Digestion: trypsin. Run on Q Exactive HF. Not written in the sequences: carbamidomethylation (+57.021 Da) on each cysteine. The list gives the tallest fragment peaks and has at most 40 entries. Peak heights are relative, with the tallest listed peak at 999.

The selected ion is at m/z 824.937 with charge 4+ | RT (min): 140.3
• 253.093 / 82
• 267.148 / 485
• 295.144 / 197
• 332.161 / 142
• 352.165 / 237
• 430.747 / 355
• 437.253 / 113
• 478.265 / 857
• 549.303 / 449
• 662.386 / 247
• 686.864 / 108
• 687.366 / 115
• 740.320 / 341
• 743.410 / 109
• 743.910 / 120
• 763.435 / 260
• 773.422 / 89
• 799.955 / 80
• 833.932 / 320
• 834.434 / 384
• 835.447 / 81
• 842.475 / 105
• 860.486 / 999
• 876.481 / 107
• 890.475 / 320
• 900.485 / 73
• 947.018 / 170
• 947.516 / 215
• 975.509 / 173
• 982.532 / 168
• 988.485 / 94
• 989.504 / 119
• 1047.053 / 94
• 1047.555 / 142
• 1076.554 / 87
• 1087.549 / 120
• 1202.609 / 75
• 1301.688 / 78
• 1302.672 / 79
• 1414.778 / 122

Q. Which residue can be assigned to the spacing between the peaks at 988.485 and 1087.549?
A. Spacing 99.064 -> valine (V), residue mass 99.068.

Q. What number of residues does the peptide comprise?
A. Length: 30 residues.

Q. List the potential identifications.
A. FFGIGESHLVTLLHDLIAEQTDPTIAPYAK
Posterior probability: 99%

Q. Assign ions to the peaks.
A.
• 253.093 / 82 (internal HD)
• 267.148 / 485 (a2)
• 295.144 / 197 (b2)
• 332.161 / 142 (internal APY)
• 352.165 / 237 (b3)
• 430.747 / 355 (y8^2+)
• 437.253 / 113 (internal SHLV)
• 478.265 / 857 (y4)
• 549.303 / 449 (y5)
• 662.386 / 247 (y6)
• 686.864 / 108 (?)
• 687.366 / 115 (?)
• 740.320 / 341 (?)
• 743.410 / 109 (?)
• 743.910 / 120 (?)
• 763.435 / 260 (y7)
• 773.422 / 89 (?)
• 799.955 / 80 (?)
• 833.932 / 320 (b15^2+)
• 834.434 / 384 (b15^2+ 13C)
• 835.447 / 81 (?)
• 842.475 / 105 (y8-H2O)
• 860.486 / 999 (y8)
• 876.481 / 107 (?)
• 890.475 / 320 (b16^2+)
• 900.485 / 73 (?)
• 947.018 / 170 (b17^2+)
• 947.516 / 215 (b17^2+ 13C)
• 975.509 / 173 (y9)
• 982.532 / 168 (b18^2+)
• 988.485 / 94 (b9)
• 989.504 / 119 (?)
• 1047.053 / 94 (b19^2+)
• 1047.555 / 142 (b19^2+ 13C)
• 1076.554 / 87 (y10)
• 1087.549 / 120 (b10)
• 1202.609 / 75 (?)
• 1301.688 / 78 (b12)
• 1302.672 / 79 (?)
• 1414.778 / 122 (b13)